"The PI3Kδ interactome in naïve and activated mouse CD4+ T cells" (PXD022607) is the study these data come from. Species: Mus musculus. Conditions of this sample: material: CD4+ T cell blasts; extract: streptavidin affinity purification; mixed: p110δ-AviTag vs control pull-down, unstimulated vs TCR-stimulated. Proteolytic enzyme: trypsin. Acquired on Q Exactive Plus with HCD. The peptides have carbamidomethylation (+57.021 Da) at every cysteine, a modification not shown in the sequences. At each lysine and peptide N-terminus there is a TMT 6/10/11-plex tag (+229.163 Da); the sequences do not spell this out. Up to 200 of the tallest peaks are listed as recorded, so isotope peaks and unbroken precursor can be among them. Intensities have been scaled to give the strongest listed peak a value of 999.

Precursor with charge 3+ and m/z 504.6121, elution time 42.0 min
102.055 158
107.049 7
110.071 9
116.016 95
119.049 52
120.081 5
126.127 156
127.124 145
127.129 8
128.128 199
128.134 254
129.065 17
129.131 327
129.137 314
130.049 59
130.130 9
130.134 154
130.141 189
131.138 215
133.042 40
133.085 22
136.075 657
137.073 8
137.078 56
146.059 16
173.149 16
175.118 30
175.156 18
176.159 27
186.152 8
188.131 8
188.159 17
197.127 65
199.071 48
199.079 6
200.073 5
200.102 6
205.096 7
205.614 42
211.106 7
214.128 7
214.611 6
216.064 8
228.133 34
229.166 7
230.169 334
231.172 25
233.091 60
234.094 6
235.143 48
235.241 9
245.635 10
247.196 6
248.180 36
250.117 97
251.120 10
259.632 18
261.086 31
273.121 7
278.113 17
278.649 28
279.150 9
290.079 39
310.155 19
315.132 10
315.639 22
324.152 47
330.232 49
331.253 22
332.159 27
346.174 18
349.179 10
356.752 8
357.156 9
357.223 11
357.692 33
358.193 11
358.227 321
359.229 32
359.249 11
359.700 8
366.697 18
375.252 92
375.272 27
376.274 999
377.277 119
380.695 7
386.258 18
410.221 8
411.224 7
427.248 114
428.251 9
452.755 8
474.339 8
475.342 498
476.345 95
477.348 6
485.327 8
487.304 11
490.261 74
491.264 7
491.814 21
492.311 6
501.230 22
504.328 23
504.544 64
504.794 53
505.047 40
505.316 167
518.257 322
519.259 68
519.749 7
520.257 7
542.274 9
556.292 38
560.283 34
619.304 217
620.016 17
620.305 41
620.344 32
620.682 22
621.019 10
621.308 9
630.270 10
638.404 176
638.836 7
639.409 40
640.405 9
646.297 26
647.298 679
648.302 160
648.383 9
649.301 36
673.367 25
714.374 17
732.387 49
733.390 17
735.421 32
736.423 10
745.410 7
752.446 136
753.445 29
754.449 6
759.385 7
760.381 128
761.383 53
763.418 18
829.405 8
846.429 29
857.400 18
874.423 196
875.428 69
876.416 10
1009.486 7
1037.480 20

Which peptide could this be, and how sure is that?
QCEINYVK (firm)

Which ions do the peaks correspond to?
y1 (376.27), y2 (475.34), y3 (638.40), y4 (752.45), b1 (358.23), b2 (518.26), b3 (647.30), b4 (760.38), b5 (874.42), b6 (1037.48), y1-17 (359.25), y4-17 (735.42), b2-17 (501.23), b3-17 (630.27), b5-17 (857.40), a1 (330.23), a2 (490.26), a3 (619.30), a4 (732.39), a5 (846.43), a6 (1009.49), internal IN (228.13), internal NY-28 (250.12), internal NY (278.11), internal CE (290.08), immonium E (102.06), immonium C(cam) (133.04), immonium Y (136.08), intact tag (230.17), tag reporter (126.13), tag reporter (127.12), tag reporter (127.13), tag reporter (128.13), tag reporter (128.13), tag reporter (129.13), tag reporter (129.14), tag reporter (130.13), tag reporter (130.13), tag reporter (130.14), tag reporter (131.14), immonium Y iso1 (137.08), intact tag iso1 (231.17), internal NY-28 iso1 (251.12), b1 iso1 (359.23), y1 iso1 (377.28), y2 iso1 (476.35), y2 iso2 (477.35), a2 iso1 (491.26), b2 iso1 (519.26), a3 iso1 (620.31), y3 iso1 (639.41), b3 iso1 (648.30), b3 iso2 (649.30), a4 iso1 (733.39), y4-17 iso1 (736.42), y4 iso1 (753.45), y4 iso2 (754.45), b4 iso1 (761.38), b5 iso1 (875.43)